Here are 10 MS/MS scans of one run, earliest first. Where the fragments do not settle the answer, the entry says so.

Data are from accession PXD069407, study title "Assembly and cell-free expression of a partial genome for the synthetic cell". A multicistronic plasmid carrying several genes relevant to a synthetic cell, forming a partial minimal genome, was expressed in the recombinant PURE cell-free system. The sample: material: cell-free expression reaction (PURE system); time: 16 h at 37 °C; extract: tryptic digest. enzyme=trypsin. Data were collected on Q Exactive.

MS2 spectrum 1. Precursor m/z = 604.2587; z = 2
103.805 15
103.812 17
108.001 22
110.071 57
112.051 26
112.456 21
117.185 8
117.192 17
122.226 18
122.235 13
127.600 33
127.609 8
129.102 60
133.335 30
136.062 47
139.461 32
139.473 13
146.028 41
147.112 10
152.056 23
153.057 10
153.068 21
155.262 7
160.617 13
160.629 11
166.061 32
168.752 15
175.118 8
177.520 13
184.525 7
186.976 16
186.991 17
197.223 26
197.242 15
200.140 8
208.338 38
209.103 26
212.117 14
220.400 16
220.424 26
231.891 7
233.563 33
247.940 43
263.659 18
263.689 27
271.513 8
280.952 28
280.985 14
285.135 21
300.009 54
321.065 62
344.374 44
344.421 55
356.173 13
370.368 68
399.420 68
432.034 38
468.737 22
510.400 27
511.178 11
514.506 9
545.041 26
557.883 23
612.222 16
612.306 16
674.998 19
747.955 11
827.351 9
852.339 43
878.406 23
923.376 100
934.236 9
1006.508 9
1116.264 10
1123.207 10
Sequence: FHAGANVGC(+119.00)GR, probability 35%
Peak assignments: {"H immonium": 110.07, "y1": 175.12, "b2": 285.14, "b3": 356.17, "y4": 511.18, "y8": 852.34, "y9": 923.38}

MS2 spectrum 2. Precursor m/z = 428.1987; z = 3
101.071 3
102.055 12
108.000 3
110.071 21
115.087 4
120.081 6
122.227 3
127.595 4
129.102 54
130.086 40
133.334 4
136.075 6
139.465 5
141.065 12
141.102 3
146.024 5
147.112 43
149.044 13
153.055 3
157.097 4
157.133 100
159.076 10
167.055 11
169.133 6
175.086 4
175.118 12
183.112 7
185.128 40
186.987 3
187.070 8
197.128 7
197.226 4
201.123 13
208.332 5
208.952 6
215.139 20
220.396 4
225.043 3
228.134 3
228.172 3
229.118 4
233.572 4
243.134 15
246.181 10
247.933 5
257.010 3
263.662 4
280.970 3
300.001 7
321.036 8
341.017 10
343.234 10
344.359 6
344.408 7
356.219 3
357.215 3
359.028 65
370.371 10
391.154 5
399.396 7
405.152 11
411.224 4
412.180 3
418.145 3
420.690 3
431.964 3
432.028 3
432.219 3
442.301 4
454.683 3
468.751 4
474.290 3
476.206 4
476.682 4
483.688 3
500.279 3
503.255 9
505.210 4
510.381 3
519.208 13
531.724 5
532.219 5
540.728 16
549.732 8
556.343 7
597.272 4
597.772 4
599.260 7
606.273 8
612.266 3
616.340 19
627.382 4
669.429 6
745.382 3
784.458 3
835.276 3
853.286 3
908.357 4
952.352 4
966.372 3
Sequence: ALEEAGAEVEVK plus a calcium ion in place of two protons (+37.947 Da), site not determined, probability 90%
Peak assignments: {"E immonium": 102.06, "y1-H2O": 129.10, "y1-NH3": 130.09, "y1": 147.11, "a2": 157.13, "b2": 185.13, "y2": 246.18, "y3-H2O": 357.22, "y8-NH3(2+)": 412.18, "y8(2+)": 420.69, "y4": 474.29, "y9-H2O(2+)": 476.21, "y10-H2O(2+)": 540.73, "y10(2+)": 549.73, "y11-H2O(2+)": 597.27, "y11-H2O(2+) 13C": 597.77, "y11(2+)": 606.27, "b9": 908.36}

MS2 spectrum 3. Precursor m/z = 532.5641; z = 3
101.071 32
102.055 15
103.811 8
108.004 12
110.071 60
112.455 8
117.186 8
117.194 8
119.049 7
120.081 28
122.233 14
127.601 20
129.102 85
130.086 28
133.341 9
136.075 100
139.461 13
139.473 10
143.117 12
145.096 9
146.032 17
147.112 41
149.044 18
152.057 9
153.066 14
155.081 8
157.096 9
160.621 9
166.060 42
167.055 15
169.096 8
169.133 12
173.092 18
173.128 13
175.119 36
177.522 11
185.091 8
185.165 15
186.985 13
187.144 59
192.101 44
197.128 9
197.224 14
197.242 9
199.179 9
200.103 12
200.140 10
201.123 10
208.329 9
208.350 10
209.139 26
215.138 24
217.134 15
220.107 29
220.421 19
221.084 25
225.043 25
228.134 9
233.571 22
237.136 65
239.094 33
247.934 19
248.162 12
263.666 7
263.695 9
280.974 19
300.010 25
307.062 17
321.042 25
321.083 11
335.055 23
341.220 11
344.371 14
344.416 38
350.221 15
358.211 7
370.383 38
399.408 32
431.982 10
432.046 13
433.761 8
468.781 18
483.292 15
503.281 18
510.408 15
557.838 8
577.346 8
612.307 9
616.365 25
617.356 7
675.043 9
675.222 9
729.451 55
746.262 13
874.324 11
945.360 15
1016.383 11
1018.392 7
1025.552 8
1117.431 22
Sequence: YTTITAAQAC(+119.00)YDR, probability 40%
Peak assignments: {"Q immonium": 101.07, "Y immonium": 136.08, "y1": 175.12, "y4": 675.22, "y5": 746.26, "y6": 874.32, "y7": 945.36, "y8": 1016.38, "y9": 1117.43}

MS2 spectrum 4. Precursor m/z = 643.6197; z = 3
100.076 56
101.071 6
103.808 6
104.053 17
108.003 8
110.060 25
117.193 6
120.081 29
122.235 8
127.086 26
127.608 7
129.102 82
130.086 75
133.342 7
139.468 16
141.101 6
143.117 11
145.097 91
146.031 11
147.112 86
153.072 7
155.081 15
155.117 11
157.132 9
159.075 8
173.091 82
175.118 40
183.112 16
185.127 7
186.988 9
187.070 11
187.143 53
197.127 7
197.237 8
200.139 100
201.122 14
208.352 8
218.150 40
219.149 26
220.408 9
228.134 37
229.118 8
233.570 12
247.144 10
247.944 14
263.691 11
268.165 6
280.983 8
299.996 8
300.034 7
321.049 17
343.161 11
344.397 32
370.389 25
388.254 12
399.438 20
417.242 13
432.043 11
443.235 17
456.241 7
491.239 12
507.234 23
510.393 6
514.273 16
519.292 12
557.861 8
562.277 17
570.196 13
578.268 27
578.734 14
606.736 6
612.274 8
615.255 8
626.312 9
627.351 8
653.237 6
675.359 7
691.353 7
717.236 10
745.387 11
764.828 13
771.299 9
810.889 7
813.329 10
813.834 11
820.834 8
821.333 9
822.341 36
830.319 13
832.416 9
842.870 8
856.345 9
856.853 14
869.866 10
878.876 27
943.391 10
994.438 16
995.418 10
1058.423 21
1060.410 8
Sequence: ATIDGLENMNSPEMVAAK with a calcium ion in place of two protons (+37.947 Da) (unlocalised), probability 90%
Peak assignments: {"M immonium": 104.05, "y1-H2O": 129.10, "y1-NH3": 130.09, "y3(2+)": 145.10, "y1": 147.11, "b2-H2O": 155.08, "b2": 173.09, "y2-H2O": 200.14, "y2-NH3": 201.12, "y2": 218.15, "b3-H2O": 268.17, "y4": 388.25, "y5": 519.29, "y7": 745.39, "y14(2+)": 764.83, "y15-H2O(2+)": 813.33, "y15-H2O(2+) 13C": 813.83, "y15(2+)": 822.34, "y8": 832.42, "y16-H2O(2+)": 869.87, "y16(2+)": 878.88}

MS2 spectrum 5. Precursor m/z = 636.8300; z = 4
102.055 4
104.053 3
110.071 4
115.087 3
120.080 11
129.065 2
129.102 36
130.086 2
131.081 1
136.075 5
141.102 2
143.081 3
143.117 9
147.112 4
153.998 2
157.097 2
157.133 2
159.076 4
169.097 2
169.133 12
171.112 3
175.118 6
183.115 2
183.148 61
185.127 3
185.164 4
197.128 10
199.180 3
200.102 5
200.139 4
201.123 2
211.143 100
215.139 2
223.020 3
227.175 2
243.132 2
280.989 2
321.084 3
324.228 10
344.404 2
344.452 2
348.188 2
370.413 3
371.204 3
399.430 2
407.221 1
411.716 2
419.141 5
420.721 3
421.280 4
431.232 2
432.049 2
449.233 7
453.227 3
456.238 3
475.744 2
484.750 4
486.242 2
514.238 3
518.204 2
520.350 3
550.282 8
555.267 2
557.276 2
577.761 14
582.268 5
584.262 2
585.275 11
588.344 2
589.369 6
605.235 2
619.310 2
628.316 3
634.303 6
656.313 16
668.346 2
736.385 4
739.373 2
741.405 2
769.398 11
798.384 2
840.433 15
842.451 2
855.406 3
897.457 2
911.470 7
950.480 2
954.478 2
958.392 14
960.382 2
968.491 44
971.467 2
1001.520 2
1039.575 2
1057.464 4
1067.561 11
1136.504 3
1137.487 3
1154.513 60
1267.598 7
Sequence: TGAFHAAIAAGVPIIPVC(+119.00)VSTTSNK, probability 90%
Peak assignments: {"H immonium": 110.07, "internal-AA-CO": 115.09, "F immonium": 120.08, "internal-GA": 129.07, "y1-H2O": 129.10, "y1-NH3": 130.09, "y2(2+)": 131.08, "internal-AA": 143.08, "y1": 147.11, "internal-GV": 157.10, "internal-AI-CO": 157.13, "b2": 159.08, "internal-VP-CO": 169.13, "internal-PI-CO": 183.15, "internal-AI": 185.13, "internal-VP": 197.13, "internal-II-CO": 199.18, "internal-AAG": 200.10, "internal-PI": 211.14, "internal-II": 227.18, "internal-PII": 324.23, "y3": 348.19, "b9-H2O(2+)": 411.72, "internal-PVC(+119.00)": 419.14, "b9(2+)": 420.72, "internal-PIIP": 421.28, "y4": 449.23, "b10(2+)": 456.24, "b11-H2O(2+)": 475.74, "b11(2+)": 484.75, "a5": 486.24, "b5": 514.24, "internal-PIIPV": 520.35, "y5": 550.28, "y10(2+)": 577.76, "b6": 585.28, "a7": 628.32, "y11(2+)": 634.30, "b7": 656.31, "y7": 736.39, "y13(2+)": 739.37, "a8": 741.41, "b8": 769.40, "b9": 840.43, "b10": 911.47, "b11-H2O": 950.48, "y8": 958.39, "b11": 968.49, "y9": 1057.46, "b12": 1067.56, "y10-H2O": 1136.50, "y10-NH3": 1137.49, "y10": 1154.51, "y11": 1267.60}

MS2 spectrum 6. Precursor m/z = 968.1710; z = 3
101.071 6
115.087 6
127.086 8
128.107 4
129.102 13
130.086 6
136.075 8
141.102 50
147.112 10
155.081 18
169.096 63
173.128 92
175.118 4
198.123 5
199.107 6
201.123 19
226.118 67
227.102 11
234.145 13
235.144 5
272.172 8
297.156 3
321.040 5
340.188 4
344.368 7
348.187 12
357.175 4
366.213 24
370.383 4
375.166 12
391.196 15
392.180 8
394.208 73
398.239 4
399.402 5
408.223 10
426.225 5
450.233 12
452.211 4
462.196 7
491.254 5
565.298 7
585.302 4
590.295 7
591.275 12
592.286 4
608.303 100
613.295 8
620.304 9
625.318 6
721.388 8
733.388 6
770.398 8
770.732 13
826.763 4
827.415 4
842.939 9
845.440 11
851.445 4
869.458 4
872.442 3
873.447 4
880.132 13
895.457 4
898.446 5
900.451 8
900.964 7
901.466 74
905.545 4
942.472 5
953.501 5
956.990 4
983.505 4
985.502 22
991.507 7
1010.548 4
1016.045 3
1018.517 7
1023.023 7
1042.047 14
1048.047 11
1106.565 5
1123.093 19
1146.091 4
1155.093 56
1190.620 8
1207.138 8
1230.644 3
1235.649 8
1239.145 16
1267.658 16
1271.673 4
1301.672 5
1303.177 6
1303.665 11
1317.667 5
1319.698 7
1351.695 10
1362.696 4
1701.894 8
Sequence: SIPAGPAPELGLDTSRPIM(+15.99)YVLPYNSK, probability 75%
Peak assignments: {"y1-H2O": 129.10, "y1-NH3": 130.09, "Y immonium": 136.08, "y1": 147.11, "a2": 173.13, "b2": 201.12, "internal-PAG": 226.12, "y2": 234.15, "internal-AGPA": 297.16, "internal-PEL": 340.19, "y3": 348.19, "internal-PYN": 375.17, "internal-PAGPA": 394.21, "b5-H2O": 408.22, "internal-PYNS": 462.20, "internal-PAPELG": 565.30, "y5-H2O": 590.30, "y5-NH3": 591.28, "y5": 608.30, "internal-PELGLD": 625.32, "y6": 721.39, "y14(2+)": 842.94, "y15(2+)": 900.45, "y25(3+)": 901.47, "y17-CH4SO(2+)": 953.50, "y16(2+)": 956.99, "y8": 983.51, "y17(2+)": 985.50, "b20(2+)": 1042.05, "y19(2+)": 1106.57, "y20-CH4SO(2+)": 1123.09, "y20-H2O(2+)": 1146.09, "y20(2+)": 1155.09, "y21(2+)": 1190.62, "y22-CH4SO(2+)": 1207.14, "y22-NH3(2+)": 1230.64, "y23-CH4SO(2+)": 1235.65, "y22(2+)": 1239.15, "y23(2+)": 1267.66, "b14-H2O": 1301.67, "y24(2+)": 1303.18, "b14": 1319.70, "y25(2+)": 1351.70}

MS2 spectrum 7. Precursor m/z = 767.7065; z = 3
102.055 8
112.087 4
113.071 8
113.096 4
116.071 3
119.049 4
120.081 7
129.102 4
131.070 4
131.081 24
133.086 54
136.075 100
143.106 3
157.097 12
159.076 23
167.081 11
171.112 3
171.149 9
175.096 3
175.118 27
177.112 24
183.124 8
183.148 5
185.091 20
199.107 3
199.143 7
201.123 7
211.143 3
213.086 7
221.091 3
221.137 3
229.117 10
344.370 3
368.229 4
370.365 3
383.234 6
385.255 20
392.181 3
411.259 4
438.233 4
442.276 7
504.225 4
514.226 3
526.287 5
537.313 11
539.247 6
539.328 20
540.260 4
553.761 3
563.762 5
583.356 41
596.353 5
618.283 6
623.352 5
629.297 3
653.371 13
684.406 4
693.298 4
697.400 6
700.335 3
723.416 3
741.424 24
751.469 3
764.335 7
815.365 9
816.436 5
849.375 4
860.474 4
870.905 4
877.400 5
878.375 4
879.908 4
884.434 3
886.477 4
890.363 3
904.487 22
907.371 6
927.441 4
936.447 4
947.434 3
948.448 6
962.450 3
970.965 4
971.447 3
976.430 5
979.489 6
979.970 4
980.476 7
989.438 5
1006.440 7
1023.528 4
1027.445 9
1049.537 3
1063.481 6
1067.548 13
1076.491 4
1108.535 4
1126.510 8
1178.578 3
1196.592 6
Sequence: ASPSLLDGIVVEYYGTPTPLR plus an iron(III) ion in place of three protons (+52.911 Da), site not determined, probability 90%
Peak assignments: {"E immonium": 102.06, "R-NH3 immonium": 112.09, "a2": 131.08, "Y immonium": 136.08, "internal-SP-CO": 157.10, "b2": 159.08, "internal-SP-H2O": 167.08, "internal-GI": 171.11, "internal-VV-CO": 171.15, "y1": 175.12, "internal-PL-CO": 183.15, "internal-SP": 185.09, "internal-TP": 199.11, "internal-VV": 199.14, "internal-SL": 201.12, "internal-PL": 211.14, "internal-YG": 221.09, "internal-VE": 229.12, "y3-NH3": 368.23, "y3": 385.26, "internal-VEY": 392.18, "internal-PSLL": 411.26, "b5-H2O": 438.23, "y5": 583.36, "y6": 684.41, "y7-H2O": 723.42, "y7": 741.42, "y8-H2O": 886.48, "y8": 904.49, "b9": 907.37, "y17-H2O(2+)": 970.97, "y17(2+)": 979.97, "y17(2+) 13C": 980.48, "b10": 1006.44, "y9-H2O": 1049.54, "y9": 1067.55, "y10-H2O": 1178.58, "y10": 1196.59}

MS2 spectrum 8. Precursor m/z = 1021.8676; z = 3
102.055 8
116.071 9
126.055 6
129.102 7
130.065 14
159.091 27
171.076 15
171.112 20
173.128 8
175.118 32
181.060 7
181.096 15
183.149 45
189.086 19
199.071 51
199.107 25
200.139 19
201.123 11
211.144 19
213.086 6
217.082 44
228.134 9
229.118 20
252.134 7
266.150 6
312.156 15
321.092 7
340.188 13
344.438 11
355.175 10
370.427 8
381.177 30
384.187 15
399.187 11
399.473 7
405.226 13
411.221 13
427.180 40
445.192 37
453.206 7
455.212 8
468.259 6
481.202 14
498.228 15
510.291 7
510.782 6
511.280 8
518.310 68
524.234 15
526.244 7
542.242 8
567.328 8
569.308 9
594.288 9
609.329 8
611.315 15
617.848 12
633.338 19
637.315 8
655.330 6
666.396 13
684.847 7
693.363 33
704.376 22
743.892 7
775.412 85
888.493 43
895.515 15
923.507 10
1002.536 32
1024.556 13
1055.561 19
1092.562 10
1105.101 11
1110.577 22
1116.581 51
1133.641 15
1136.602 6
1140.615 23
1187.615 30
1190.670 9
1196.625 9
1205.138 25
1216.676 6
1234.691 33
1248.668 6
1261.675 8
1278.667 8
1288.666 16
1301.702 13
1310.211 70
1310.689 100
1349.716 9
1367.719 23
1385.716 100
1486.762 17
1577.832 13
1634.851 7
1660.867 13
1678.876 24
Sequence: ESIDPIEAVRPAWLTPTANNIAADLMVR, probability 75%
Peak assignments: {"a1": 102.06, "W immonium": 159.09, "internal-AV": 171.11, "internal-SI-CO": 173.13, "y1": 175.12, "internal-TP-H2O": 181.10, "internal-PI-CO": 183.15, "a2": 189.09, "b2-H2O": 199.07, "internal-TP": 199.11, "internal-NI-CO": 200.14, "internal-SI": 201.12, "internal-PI": 211.14, "internal-DP": 213.09, "b2": 217.08, "internal-NI": 228.13, "internal-ID": 229.12, "b3-H2O": 312.16, "internal-PIE": 340.19, "internal-PAW": 355.18, "internal-PTAN": 384.19, "y3": 405.23, "internal-PIEA": 411.22, "b4-H2O": 427.18, "b4": 445.19, "internal-DPIE": 455.21, "internal-PAWL": 468.26, "internal-PTANN": 498.23, "internal-PIEAV": 510.29, "internal-RPAW": 511.28, "y4": 518.31, "b5-H2O": 524.23, "b5": 542.24, "internal-PAWLT": 569.31, "internal-PTANNI": 611.32, "y5": 633.34, "b6-H2O": 637.32, "b6": 655.33, "internal-PIEAVR": 666.40, "y13-NH3(2+)": 684.85, "y13(2+)": 693.36, "y6": 704.38, "y14(2+)": 743.89, "y7": 775.41, "y8": 888.49, "y9": 1002.54, "y19(2+)": 1055.56, "b10-H2O": 1092.56, "y20(2+)": 1105.10, "b10": 1110.58, "y10": 1116.58, "y21(2+)": 1140.62, "y11": 1187.62, "y22-NH3(2+)": 1196.63, "y22(2+)": 1205.14, "y23(2+)": 1261.68, "b12": 1278.67, "y12": 1288.67, "y24-NH3(2+)": 1301.70, "y24(2+)": 1310.21, "y25(2+)": 1367.72, "y13": 1385.72, "y14": 1486.76, "b14": 1577.83, "b15-H2O": 1660.87, "b15": 1678.88}

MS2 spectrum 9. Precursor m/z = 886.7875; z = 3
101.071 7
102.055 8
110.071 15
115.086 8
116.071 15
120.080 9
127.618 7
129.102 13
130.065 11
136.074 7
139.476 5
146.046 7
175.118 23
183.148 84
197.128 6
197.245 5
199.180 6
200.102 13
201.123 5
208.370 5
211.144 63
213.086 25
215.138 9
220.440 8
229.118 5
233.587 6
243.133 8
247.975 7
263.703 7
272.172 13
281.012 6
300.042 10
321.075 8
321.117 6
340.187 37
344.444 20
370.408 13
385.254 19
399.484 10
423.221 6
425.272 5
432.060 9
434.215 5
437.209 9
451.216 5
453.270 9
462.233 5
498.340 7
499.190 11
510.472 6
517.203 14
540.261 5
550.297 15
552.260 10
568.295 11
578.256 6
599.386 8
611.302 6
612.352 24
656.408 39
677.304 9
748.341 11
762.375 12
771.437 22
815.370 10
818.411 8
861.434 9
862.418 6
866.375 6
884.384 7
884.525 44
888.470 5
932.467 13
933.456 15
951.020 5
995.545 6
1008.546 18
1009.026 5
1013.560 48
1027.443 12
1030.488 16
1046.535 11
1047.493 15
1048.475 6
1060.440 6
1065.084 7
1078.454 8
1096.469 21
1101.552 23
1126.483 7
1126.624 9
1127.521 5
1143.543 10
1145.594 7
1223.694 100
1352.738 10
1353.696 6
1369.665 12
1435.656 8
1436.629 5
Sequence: AQC(+31.99)LAHDLPDPLEPLEIDGTLLPR, probability 80%
Peak assignments: {"Q immonium": 101.07, "E immonium": 102.06, "H immonium": 110.07, "y1": 175.12, "b2": 200.10, "y2": 272.17, "internal-PLE": 340.19, "y3": 385.25, "internal-LPDP": 423.22, "internal-TLLP": 425.27, "internal-LEPL": 453.27, "y4": 498.34, "internal-PLEID": 568.30, "y5": 599.39, "y11(2+)": 612.35, "y6": 656.41, "y7": 771.44, "b8-H2O": 866.38, "b8": 884.38, "y8": 884.53, "y9-H2O": 995.55, "y9": 1013.56, "b19(2+)": 1030.49, "b10-H2O": 1078.45, "b10": 1096.47, "y11": 1223.69, "y12": 1352.74, "b13": 1435.66}

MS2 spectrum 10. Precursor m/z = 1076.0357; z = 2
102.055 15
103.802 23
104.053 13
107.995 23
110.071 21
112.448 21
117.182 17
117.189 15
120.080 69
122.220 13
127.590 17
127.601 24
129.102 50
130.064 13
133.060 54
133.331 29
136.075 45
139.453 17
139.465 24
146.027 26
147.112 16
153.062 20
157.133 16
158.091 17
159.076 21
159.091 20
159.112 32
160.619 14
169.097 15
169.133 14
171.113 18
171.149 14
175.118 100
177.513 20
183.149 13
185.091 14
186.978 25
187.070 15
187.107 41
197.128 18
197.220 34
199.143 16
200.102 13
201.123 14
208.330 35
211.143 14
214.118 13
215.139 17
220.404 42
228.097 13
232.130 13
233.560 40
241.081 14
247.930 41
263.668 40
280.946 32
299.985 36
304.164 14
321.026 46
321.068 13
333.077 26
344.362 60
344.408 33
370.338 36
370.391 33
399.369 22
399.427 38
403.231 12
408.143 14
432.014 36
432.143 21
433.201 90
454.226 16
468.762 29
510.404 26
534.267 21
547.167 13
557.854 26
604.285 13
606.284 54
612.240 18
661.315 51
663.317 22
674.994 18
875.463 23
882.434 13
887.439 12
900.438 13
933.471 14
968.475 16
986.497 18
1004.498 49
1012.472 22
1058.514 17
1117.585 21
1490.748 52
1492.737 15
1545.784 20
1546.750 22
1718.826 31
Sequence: VVNVGDVVEVMVLDIDEER, carrying a sodium ion in place of a proton (+21.982 Da) at an undetermined site, probability 30%
Peak assignments: {"E immonium": 102.06, "M immonium": 104.05, "y1-NH3": 158.09, "a2": 171.15, "y1": 175.12, "b2": 199.14, "y2": 304.16, "y3": 433.20, "b6": 606.28, "y5": 661.32, "b9": 933.47, "b14": 1490.75, "y13": 1545.78}